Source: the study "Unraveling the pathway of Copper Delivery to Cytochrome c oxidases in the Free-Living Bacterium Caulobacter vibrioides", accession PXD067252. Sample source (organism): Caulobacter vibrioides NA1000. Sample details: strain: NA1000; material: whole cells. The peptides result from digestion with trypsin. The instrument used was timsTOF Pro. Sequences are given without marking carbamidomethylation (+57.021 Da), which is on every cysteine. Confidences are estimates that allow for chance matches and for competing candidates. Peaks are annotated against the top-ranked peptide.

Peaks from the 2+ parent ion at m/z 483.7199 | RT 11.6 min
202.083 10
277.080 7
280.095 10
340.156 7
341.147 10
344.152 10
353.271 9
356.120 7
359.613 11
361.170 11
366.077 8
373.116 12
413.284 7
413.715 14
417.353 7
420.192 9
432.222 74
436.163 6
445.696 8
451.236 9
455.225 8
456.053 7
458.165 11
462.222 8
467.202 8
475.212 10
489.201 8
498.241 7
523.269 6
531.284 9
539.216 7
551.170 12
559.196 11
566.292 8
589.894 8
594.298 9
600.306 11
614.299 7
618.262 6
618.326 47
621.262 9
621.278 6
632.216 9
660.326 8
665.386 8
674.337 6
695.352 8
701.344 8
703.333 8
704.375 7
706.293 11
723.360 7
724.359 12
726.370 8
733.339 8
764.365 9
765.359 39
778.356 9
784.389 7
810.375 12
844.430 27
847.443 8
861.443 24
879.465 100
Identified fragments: 432.22 y4, 531.28 y5, 618.33 y6, 765.36 y7, 202.08 b2, 600.31 y6-18, 475.21 precursor-17^2
Ranked matches:
#1 SNM[Oxidation]SVAADR, 99%
Mods: oxidation on M3; Monoisotopic mass: 965.4236 Da; Bond coverage: 4 of 8; Neutral mass: 965.425 Da; Residues whose order the peaks leave open: S1-N2, A6-R9